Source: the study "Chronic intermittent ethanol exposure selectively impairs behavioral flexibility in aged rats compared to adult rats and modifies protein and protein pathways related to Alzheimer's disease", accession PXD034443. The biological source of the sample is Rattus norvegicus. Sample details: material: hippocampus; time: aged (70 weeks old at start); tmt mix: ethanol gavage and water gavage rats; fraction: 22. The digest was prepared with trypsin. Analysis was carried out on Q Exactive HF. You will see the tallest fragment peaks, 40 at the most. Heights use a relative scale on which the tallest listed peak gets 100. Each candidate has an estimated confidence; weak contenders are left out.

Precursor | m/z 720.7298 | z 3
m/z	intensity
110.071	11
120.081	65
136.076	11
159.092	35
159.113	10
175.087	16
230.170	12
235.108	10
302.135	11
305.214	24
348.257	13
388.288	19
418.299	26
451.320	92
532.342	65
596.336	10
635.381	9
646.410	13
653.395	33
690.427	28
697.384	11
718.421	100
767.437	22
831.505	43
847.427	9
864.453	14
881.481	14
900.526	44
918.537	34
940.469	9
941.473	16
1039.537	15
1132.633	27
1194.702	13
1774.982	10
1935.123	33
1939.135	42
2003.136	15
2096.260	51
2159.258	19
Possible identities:
- (+304.21)-LNWLSVDFNNW(+15.99)K(+304.21) (very likely)
Precursor error: +0.7 ppm
Share of listed intensity explained: 65%
Precursor neutral mass: 2159.168 Da
What each peak is:
110.071	11	n/a
120.081	65	immonium F
136.076	11	n/a
159.092	35	immonium W
159.113	10	n/a
175.087	16	n/a
230.170	12	n/a
235.108	10	n/a
302.135	11	internal-SVD
305.214	24	cleaved tag
348.257	13	n/a
388.288	19	n/a
418.299	26	b1
451.320	92	y1
532.342	65	b2
596.336	10	n/a
635.381	9	y2-18
646.410	13	n/a
653.395	33	y2
690.427	28	a3
697.384	11	n/a
718.421	100	b3
767.437	22	y3
831.505	43	b4
847.427	9	n/a
864.453	14	y4-17
881.481	14	y4
900.526	44	b5-18
918.537	34	b5
940.469	9	n/a
941.473	16	n/a
1039.537	15	n/a
1132.633	27	b7
1194.702	13	n/a
1774.982	10	n/a
1935.123	33	n/a
1939.135	42	n/a
2003.136	15	n/a
2096.260	51	n/a
2159.258	19	n/a